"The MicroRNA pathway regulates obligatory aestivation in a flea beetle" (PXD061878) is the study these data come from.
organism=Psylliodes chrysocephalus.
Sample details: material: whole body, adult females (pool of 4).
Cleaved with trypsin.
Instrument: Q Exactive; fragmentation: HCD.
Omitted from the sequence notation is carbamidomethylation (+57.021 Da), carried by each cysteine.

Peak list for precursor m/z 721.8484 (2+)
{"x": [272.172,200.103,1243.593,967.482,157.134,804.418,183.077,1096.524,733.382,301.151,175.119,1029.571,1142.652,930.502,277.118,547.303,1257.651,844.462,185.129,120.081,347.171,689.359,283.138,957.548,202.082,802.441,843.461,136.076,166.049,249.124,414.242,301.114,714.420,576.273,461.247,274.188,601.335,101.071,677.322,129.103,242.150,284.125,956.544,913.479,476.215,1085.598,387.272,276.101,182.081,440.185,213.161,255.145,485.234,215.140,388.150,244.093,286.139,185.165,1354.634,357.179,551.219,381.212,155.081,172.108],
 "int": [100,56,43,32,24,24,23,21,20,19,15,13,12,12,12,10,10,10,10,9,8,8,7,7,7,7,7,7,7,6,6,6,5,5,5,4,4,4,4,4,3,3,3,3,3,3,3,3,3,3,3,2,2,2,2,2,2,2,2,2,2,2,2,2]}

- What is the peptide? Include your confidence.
  AQFEYAWCLVR [99%]

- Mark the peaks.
  101.071 -> immonium Q, 120.081 -> immonium F, 136.076 -> immonium Y, 172.108 -> a2, 175.119 -> y1, 183.077 -> b2-NH3, 185.165 -> internal LV-CO, 200.103 -> b2, 213.161 -> internal LV, 249.124 -> internal FE-CO, 274.188 -> y2, 277.118 -> internal FE, 347.171 -> b3, 387.272 -> y3, 440.185 -> internal FEY, 476.215 -> b4, 547.303 -> y4, 677.322 -> y10-H2O++, 733.382 -> y5, 804.418 -> y6, 967.482 -> y7, 1096.524 -> y8, 1243.593 -> y9, 1354.634 -> y10-NH3
Probable second peptide in the scan: AIGDQLELTLDPR (2+), giving 185.129 -> b2, 242.150 -> b3, 272.172 -> y2, 357.179 -> b4, 485.234 -> b5, 601.335 -> y5, 714.420 -> y6, 843.461 -> y7, 956.544 -> y8